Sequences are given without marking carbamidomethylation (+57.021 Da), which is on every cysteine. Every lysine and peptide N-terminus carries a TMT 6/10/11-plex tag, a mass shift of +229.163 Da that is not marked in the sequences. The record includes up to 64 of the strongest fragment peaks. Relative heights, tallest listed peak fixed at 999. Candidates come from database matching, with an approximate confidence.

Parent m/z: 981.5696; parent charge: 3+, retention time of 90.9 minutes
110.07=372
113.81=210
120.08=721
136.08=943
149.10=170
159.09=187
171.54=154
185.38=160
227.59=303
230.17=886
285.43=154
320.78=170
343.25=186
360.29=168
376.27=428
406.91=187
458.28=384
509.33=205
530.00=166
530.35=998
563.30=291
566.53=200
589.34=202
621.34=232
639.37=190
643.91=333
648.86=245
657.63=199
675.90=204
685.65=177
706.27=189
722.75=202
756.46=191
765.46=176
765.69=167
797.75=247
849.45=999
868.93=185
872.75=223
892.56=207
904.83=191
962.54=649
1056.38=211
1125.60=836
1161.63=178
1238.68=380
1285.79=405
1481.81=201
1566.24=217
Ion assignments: 376.27 (y1 +K), 530.35 (y3 +PG), 343.25 (b1 +L), 458.28 (b2 +D), 621.34 (b3 +Y), 849.45 (b5 +ID), 962.54 (b6 +L), 1125.60 (b7 +Y), 1238.68 (b8 +I), 509.33 (y5-NH3^2), 1285.79 (y8-CH4SO), 120.08 (imm F), 136.08 (imm Y), 230.17 (tag ion)
Candidate sequences: {"LDYIDLYIIELPM[Oxidation]AFKPGK": 0.99}
PTMs: oxidation on M13; Elemental formula: C132[13C]12H227N24[15N]3O35S; Calculated mass: 2941.6847 Da; Mass error: +0.8 ppm; Share of listed intensity explained: 53%; Backbone bonds with an ion: 9 of 18; Source protein: Aldo-keto reductase family 1 member D1 (Akr1d1, Q8VCX1); Organism: Mus musculus; Order taken from the database: I4-D5, I9-K16, P17-G18

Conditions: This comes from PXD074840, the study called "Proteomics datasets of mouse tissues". Organism of origin: Mus musculus. Experimental condition: strain: C57BL/6N; sex: male and female mixed in TMT set. The digesting enzyme was trypsin. Fragmentation by HCD; spectra measured on Orbitrap Exploris 240.